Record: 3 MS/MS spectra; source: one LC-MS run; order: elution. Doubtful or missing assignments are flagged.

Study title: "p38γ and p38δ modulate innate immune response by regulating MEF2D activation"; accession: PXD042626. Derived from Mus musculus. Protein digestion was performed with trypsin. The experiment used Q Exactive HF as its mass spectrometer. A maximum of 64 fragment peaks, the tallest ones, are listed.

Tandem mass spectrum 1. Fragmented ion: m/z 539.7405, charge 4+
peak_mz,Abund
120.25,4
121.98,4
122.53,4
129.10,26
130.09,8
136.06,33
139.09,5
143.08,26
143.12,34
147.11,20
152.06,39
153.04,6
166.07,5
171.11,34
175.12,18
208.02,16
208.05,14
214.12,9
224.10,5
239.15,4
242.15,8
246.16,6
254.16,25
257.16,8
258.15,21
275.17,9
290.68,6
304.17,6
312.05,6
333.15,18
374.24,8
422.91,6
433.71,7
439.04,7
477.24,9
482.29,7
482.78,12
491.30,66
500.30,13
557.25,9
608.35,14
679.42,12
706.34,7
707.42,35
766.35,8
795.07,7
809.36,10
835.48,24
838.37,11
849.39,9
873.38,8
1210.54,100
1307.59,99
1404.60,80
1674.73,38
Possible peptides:
1. VAAAAGS[Phospho]GPSPPC[Carbamidomethyl]SPGHDRER (0.50)
2. VAAAAGSGPS[Phospho]PPC[Carbamidomethyl]SPGHDRER (0.50)
Protein match: Phosphatidylinositol 4-kinase type 2-alpha (Pi4k2a, Q2TBE6); Protein's organism: Mus musculus
Identified fragments (best match):
  175.12 y1
  304.17 y2
  433.71 y7(2+)
  477.24 y8(2+)
  557.25 y9(2+)
  1210.54 y10
  1307.59 y11
  171.11 b2
  242.15 b3
  849.39 y7-NH3
  766.35 y14-NH3(2+)
  809.36 y15-H3PO4(2+)
  1674.73 y16-H3PO4
  873.38 y17-H3PO4(2+)
  143.12 a2
  214.12 int AAA

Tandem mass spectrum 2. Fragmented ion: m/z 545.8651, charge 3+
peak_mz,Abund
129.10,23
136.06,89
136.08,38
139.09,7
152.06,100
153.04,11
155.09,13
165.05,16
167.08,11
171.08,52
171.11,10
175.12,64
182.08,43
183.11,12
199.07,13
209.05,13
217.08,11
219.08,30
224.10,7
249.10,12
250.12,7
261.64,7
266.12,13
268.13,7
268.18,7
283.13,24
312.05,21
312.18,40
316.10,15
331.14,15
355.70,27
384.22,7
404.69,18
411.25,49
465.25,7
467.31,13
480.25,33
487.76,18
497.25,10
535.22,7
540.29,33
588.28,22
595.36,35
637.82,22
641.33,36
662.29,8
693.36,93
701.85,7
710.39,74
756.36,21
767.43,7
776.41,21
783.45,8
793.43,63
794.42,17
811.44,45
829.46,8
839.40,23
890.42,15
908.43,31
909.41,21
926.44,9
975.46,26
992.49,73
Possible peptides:
1. DMS[Phospho]PTST[Phospho]DTEVHR (0.45)
2. DMS[Phospho]PTS[Phospho]TDTEVHR (0.35)
3. DMS[Phospho]PT[Phospho]STDTEVHR (0.20)
Protein match: AHNAK nucleoprotein 2 (Ahnak2, A0A7N9VR94); Protein's organism: Mus musculus
Identified fragments (best match):
  175.12 y1
  312.18 y2
  411.25 y3
  540.29 y4
  641.33 y5
  756.36 y6
  261.64 y4-H2O(2+)
  839.40 y7-H3PO4
  926.44 y8-H3PO4
  316.10 b3-H3PO4
  219.08 a2

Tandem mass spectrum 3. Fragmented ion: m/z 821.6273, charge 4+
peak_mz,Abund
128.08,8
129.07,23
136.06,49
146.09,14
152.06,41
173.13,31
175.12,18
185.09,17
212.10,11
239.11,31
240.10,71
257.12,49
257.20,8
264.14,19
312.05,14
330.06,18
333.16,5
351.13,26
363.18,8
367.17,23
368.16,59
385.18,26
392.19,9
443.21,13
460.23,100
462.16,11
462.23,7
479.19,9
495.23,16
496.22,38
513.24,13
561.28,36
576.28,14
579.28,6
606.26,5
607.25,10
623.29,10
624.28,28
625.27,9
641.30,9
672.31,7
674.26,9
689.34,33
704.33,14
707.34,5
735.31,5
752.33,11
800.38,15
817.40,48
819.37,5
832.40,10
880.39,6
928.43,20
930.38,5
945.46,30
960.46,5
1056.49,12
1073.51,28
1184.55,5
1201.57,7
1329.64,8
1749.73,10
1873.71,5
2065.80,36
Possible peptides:
1. SPS[Phospho]PPQQQQQQQQQQQQQQQQQTPGMR (0.95)
Mods: phosphorylation on S3; Precursor mass error: +6.6 ppm; Matched intensity: 40%; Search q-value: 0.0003; Protein match: Rho GTPase-activating protein 17 (Arhgap17, Q3UIA2); Protein's organism: Mus musculus
Identified fragments:
  175.12 y1
  363.18 y3
  460.23 y4
  561.28 y5
  689.34 y6
  817.40 y7
  945.46 y8
  1073.51 y9
  1201.57 y10
  1329.64 y11
  185.09 b2
  674.26 b6
  930.38 b8
  443.21 y4-NH3
  672.31 y6-NH3
  800.38 y7-NH3
  928.43 y8-NH3
  1056.49 y9-NH3
  1184.55 y10-NH3
  576.28 b6-H3PO4
  704.33 b7-H3PO4
  832.40 b8-H3PO4
  960.46 b9-H3PO4
  385.18 int QQQ
  513.24 int QQQQ